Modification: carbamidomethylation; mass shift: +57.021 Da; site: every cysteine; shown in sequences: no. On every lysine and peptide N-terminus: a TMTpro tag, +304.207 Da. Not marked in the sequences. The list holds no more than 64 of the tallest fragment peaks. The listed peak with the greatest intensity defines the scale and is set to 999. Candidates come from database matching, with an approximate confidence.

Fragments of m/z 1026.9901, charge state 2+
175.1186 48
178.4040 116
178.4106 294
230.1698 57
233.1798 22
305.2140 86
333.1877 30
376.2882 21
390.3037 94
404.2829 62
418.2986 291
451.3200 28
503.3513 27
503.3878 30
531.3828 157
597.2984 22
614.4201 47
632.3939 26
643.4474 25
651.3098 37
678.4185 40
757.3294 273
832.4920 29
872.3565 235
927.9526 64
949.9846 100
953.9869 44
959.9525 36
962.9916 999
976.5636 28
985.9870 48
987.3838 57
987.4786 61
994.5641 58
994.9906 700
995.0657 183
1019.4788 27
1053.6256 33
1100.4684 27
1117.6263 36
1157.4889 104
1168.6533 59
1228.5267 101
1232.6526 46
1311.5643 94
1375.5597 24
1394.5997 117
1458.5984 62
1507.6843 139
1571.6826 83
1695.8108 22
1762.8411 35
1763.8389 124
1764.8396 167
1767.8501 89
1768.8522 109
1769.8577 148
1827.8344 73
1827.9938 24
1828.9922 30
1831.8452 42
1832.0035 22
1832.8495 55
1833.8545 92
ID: LLM(ox)M(ox)AGIDDCYTSAR
Assignment confidence: 99%
Molecular formula: C79[13C]7H142N20[15N]2O29S3; Matched intensity: 42%; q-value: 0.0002; Species: Homo sapiens; Neutral mass: 2051.966 Da; Order taken from the database: Y11-T12, S13-A14
Fragment ions:
175.1186 48 y1
178.4040 116 ?
178.4106 294 ?
230.1698 57 ?
233.1798 22 ?
305.2140 86 cleaved tag
333.1877 30 y3
376.2882 21 ?
390.3037 94 a1
404.2829 62 ?
418.2986 291 b1
451.3200 28 ?
503.3513 27 ?
503.3878 30 a2
531.3828 157 b2
597.2984 22 y5
614.4201 47 b3-64
632.3939 26 ?
643.4474 25 ?
651.3098 37 ?
678.4185 40 b3
757.3294 273 y6
832.4920 29 b5-64
872.3565 235 y7
927.9526 64 ?
949.9846 100 ?
953.9869 44 ?
959.9525 36 ?
962.9916 999 ?
976.5636 28 ?
985.9870 48 ?
987.3838 57 y8
987.4786 61 ?
994.5641 58 ?
994.9906 700 parent-64^2+
995.0657 183 ?
1019.4788 27 ?
1053.6256 33 ?
1100.4684 27 y9
1117.6263 36 b8-64
1157.4889 104 y10
1168.6533 59 ?
1228.5267 101 y11
1232.6526 46 b9-64
1311.5643 94 y12-64
1375.5597 24 y12
1394.5997 117 ?
1458.5984 62 y13-64
1507.6843 139 ?
1571.6826 83 y14-64
1695.8108 22 ?
1762.8411 35 ?
1763.8389 124 ?
1764.8396 167 ?
1767.8501 89 ?
1768.8522 109 ?
1769.8577 148 ?
1827.8344 73 ?
1827.9938 24 ?
1828.9922 30 ?
1831.8452 42 ?
1832.0035 22 ?
1832.8495 55 ?
1833.8545 92 ?

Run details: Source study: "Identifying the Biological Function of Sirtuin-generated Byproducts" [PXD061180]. The sample originates from Homo sapiens. The sample: strain: HCT116; material: cell lysate; extract: soluble fraction after 48-58 °C heat gradient; multiplexed treatments: water control, O-acetyl-ADP-ribose, ADP-ribose, nicotinamide, NAD, AMP (1 mM each). Protease: trypsin. MS instrument: Orbitrap Fusion Lumos | fragmentation: HCD.